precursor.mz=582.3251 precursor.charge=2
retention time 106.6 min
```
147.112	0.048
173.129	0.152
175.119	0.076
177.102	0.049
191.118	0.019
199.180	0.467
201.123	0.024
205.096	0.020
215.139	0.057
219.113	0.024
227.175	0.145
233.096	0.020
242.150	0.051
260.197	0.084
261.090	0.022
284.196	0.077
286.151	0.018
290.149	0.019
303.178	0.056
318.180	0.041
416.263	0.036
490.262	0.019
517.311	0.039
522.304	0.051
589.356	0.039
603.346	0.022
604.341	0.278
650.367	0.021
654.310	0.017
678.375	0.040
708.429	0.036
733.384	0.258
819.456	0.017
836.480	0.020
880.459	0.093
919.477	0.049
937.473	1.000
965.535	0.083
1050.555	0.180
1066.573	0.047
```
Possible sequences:
- ILGFESTIGAR (confident, 99%)
Elemental formula: C52H86N14O16; Calculated mass: 1162.6346 Da; Precursor mass error: +0.9 ppm; Intensity explained: 77%; Backbone bonds with an ion: 9 of 10; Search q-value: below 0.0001; Organism: Bdellovibrio bacteriovorus; Precursor neutral mass: 1162.636 Da; Residues whose order the peaks leave open: G9-A10
Labelled peaks:
m/z 175.119: y_1
m/z 303.178: y_3
m/z 416.263: y_4
m/z 517.311: y_5
m/z 604.341: y_6
m/z 733.384: y_7
m/z 880.459: y_8
m/z 937.473: y_9
m/z 1050.555: y_10
m/z 227.175: b_2
m/z 284.196: b_3
m/z 286.151: y_3-NH3
m/z 199.180: a_2
m/z 177.102: int GF-CO
m/z 205.096: int GF
m/z 215.139: int TI
m/z 242.150: int IGA
m/z 318.180: int LGF

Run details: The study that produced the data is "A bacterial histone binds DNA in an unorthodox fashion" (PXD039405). The sample: organism: Bdellovibrio bacteriovorus; material: cells; extract: whole cell extract; method: Q Exactive, HCD, 120 min gradient. Digestion of the proteins employed trypsin. The peptide ions were fragmented by HCD.